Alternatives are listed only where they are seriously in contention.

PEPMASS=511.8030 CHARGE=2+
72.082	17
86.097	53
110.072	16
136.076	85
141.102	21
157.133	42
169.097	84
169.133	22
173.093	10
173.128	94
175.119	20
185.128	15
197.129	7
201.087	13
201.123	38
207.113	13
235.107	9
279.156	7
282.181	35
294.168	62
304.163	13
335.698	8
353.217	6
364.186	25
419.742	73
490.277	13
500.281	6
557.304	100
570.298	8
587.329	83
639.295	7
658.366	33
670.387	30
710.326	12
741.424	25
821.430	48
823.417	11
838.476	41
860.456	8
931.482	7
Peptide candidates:
1) ALPALPEGVR, probability 0.99
Theoretical neutral mass: 1021.5920 Da
Precursor error: -0.6 ppm
Bonds covered: 5 of 9
Protein: ABC transporter related protein (Pden_1855, A1B358)
Residues: 250-259
Taxon: Paracoccus denitrificans
Peaks accounted for: 557.304 (y5) | 419.742 (y8(2+)) | 86.097 (imm. L/I) | 157.133 (a2) | 838.476 (y8) | 282.181 (b3) | 670.387 (y6) | 741.424 (y7) | 175.119 (y1) | 72.082 (imm. V) | 185.128 (b2) | 335.698 (y6(2+)) | 279.156 (y5(2+)) | 353.217 (b4)
Likely interfering peptide: SLYAPPAFR, charge 2, m/z 511.28; its peaks: 201.123 (b2) | 364.186 (b3) | 490.277 (y4) | 587.329 (y5) | 658.366 (y6) | 821.430 (y7)

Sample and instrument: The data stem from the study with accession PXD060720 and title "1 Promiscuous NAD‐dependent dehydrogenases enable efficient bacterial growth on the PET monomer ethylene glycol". The sample was taken from Paracoccus denitrificans SD1. Recorded for this sample: material: cells. For digestion, trypsin was used. Fragmentation by HCD; spectra measured on Orbitrap Exploris 480.